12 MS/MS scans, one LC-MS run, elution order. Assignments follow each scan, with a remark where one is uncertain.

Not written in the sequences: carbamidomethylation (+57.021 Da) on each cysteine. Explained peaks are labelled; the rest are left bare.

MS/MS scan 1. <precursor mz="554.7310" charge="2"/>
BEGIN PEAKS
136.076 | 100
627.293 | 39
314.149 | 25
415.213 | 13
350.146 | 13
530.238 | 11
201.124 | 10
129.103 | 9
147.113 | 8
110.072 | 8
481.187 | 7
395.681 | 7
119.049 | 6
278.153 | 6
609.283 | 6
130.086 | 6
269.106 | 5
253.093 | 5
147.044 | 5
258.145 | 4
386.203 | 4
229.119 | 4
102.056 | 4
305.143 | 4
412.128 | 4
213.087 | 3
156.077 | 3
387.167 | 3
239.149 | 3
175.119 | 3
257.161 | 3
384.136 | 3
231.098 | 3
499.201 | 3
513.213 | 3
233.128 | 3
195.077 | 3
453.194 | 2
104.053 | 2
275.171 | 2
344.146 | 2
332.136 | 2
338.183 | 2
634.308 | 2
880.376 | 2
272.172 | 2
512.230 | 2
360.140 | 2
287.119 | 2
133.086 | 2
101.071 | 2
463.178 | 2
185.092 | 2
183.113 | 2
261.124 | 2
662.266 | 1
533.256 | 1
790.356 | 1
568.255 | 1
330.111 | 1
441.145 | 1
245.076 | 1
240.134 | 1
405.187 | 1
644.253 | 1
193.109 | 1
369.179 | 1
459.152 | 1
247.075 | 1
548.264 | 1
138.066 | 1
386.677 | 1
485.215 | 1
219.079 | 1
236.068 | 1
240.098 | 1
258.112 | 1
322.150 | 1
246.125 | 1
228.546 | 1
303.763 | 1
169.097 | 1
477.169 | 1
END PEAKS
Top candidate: unassigned

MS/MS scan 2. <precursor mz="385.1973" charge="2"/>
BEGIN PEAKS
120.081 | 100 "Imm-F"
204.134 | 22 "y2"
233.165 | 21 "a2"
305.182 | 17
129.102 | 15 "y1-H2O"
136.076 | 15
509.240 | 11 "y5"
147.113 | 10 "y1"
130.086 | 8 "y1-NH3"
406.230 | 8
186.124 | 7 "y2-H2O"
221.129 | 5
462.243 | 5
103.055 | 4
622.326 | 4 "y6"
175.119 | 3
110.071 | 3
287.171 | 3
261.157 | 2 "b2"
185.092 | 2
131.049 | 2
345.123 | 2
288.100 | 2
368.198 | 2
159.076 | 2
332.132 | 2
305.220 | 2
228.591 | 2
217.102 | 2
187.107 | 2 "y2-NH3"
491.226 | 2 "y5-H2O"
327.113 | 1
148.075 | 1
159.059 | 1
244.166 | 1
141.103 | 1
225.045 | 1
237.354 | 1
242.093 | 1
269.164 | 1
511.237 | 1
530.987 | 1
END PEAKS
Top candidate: FLSSMGK (65%)

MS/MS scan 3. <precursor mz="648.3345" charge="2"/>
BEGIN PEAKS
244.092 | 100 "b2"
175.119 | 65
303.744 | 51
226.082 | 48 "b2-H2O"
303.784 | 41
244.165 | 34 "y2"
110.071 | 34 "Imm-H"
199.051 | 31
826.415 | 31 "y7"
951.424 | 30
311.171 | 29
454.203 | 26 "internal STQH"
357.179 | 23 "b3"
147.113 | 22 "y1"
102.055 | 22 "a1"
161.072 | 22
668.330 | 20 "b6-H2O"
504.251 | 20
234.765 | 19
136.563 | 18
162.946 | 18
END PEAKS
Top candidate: ENIIESTQHPK (80%)

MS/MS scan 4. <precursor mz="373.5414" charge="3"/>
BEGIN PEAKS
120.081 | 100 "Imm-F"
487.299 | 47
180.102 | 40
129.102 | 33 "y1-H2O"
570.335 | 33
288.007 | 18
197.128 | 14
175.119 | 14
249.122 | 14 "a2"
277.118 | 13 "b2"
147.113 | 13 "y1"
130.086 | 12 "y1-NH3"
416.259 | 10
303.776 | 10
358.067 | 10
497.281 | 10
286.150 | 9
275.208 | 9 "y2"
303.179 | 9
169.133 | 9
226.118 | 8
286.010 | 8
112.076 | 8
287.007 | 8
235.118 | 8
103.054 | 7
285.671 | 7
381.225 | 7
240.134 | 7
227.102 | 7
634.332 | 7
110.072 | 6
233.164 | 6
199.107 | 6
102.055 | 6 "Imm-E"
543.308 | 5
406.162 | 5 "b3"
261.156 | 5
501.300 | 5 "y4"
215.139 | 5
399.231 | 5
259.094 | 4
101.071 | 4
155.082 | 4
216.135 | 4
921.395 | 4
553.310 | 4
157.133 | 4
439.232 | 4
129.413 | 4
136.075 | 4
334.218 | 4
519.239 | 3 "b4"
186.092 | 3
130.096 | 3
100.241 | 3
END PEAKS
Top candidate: FEELVPEKK (90%)
Theoretical neutral mass: 1117.6019 Da; Order not shown by the fragments: F1-E2, P6-E7

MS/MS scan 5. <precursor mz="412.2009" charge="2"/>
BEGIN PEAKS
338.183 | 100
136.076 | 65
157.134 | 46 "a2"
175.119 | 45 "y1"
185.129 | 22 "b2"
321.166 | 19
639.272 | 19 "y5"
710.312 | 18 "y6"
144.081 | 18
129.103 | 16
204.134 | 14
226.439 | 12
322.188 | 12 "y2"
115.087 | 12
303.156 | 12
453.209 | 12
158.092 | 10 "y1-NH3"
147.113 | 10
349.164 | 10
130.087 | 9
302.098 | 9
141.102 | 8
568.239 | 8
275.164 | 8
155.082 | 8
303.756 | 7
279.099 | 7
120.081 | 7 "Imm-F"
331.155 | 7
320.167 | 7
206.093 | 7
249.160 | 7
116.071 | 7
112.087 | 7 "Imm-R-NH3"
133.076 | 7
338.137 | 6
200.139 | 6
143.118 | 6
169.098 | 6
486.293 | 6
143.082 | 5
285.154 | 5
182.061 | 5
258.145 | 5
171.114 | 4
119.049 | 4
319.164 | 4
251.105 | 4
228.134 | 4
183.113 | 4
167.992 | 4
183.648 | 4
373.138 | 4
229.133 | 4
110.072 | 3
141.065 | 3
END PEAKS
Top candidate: LASDDFR (30%)

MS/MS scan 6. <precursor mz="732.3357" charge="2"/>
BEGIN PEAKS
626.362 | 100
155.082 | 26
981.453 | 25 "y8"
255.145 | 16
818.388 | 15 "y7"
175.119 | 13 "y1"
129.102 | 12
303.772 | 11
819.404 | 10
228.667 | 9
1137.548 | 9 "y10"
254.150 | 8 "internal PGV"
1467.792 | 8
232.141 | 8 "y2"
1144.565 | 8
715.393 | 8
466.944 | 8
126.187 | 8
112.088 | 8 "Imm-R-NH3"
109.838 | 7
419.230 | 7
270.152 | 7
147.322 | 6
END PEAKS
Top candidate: DNPGVYSGQWQGR (90%)
Theoretical neutral mass: 1462.6589 Da; Order not shown by the fragments: D1-P3, G4-V5, S7-Q11

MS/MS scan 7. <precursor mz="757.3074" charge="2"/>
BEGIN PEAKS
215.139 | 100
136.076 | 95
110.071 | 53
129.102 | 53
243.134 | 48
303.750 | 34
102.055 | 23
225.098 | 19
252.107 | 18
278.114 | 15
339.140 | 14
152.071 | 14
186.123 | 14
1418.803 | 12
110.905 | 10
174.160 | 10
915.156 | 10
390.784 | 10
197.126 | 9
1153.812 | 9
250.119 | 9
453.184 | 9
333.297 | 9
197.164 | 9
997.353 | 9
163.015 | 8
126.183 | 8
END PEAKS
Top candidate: unassigned

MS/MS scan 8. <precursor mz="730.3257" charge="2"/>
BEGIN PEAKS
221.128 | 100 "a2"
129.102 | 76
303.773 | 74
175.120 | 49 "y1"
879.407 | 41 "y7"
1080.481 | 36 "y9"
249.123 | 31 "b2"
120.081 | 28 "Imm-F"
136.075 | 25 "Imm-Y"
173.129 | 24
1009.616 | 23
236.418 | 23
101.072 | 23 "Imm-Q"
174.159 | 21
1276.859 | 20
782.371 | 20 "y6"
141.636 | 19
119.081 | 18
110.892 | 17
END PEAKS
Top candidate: TFMNSPCQVYGR (90%)
Theoretical neutral mass: 1458.6384 Da; Order not shown by the fragments: T1-F2, N4-S5, C7-G11

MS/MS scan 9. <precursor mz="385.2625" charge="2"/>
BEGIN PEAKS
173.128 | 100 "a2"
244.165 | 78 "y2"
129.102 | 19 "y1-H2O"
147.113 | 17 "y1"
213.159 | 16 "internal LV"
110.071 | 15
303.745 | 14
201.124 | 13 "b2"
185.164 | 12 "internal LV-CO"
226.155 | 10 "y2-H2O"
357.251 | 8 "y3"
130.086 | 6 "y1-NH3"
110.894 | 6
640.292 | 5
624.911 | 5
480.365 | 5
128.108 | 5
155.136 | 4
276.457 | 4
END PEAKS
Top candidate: SLLVIPK (70%)

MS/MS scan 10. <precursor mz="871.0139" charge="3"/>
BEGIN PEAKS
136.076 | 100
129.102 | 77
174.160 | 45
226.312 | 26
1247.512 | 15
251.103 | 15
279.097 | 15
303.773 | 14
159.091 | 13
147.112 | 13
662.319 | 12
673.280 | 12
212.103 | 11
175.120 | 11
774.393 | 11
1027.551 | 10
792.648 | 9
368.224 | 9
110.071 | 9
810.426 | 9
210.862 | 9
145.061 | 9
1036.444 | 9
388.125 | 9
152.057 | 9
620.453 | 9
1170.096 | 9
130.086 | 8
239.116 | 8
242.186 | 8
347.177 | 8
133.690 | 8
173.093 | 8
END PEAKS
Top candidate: none found

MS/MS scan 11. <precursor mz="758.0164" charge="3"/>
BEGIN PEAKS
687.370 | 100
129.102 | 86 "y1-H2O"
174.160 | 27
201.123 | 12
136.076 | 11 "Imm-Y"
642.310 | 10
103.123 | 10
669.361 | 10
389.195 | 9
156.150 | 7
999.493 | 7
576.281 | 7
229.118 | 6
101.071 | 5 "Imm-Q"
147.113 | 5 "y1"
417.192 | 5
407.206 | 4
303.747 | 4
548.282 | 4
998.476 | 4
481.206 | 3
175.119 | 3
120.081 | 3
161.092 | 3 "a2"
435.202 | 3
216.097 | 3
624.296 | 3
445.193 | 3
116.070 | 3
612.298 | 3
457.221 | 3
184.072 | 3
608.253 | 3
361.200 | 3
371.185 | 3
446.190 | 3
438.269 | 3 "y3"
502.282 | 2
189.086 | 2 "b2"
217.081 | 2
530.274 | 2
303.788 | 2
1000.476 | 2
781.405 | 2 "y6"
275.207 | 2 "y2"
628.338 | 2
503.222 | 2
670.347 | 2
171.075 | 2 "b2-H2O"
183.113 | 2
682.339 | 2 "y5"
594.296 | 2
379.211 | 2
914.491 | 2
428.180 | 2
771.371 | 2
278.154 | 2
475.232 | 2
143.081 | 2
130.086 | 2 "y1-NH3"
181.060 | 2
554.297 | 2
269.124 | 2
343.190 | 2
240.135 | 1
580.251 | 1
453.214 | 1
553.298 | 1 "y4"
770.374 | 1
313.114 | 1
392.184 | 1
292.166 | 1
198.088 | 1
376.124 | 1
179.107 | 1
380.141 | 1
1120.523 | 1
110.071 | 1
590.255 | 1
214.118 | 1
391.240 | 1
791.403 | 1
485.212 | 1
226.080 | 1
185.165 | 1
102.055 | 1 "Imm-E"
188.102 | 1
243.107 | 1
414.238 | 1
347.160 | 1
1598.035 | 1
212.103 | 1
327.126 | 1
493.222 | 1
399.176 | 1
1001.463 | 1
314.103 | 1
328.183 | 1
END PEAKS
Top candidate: TSQNSELNNM[Oxidation]QDLVEDYKK (90%)
Theoretical neutral mass: 2271.0325 Da; Order not shown by the fragments: T1-S2, Q3-L13

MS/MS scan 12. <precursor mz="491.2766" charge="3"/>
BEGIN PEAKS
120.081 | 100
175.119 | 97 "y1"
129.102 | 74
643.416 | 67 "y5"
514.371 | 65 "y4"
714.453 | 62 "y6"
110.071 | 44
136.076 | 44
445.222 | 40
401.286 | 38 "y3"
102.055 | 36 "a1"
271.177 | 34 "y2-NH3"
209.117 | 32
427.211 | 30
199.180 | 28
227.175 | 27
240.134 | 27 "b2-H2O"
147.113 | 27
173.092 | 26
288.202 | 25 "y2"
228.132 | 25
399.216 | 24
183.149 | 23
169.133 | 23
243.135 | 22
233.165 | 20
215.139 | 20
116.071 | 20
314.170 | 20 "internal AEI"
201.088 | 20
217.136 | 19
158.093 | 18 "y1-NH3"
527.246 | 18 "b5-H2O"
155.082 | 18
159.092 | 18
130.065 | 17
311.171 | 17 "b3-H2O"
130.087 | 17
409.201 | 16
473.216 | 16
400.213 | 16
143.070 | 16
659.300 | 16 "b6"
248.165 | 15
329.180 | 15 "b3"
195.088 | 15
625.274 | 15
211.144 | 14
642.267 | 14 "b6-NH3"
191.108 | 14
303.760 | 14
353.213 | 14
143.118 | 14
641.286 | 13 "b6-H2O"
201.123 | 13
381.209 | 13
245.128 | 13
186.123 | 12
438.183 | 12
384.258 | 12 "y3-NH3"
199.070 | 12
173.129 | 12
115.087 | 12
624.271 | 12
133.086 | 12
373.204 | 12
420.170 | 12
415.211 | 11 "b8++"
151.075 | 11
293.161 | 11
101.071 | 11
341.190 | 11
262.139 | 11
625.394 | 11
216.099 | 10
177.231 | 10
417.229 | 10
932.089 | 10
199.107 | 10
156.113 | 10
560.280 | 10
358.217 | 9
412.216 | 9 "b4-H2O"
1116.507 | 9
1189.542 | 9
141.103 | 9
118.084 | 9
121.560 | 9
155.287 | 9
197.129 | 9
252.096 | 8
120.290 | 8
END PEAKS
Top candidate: EKATDNVAEIILR (99%)
Theoretical neutral mass: 1470.8042 Da; Order not shown by the fragments: E1-A3, T4-N6

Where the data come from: The analysed material came from Drosophila melanogaster. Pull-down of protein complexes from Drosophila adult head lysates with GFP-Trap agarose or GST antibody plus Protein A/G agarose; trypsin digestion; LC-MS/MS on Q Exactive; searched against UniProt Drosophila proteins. Sample details: extract: affinity pull-down. The proteins underwent trypsin digestion. MS instrument: Q Exactive | fragmentation: HCD.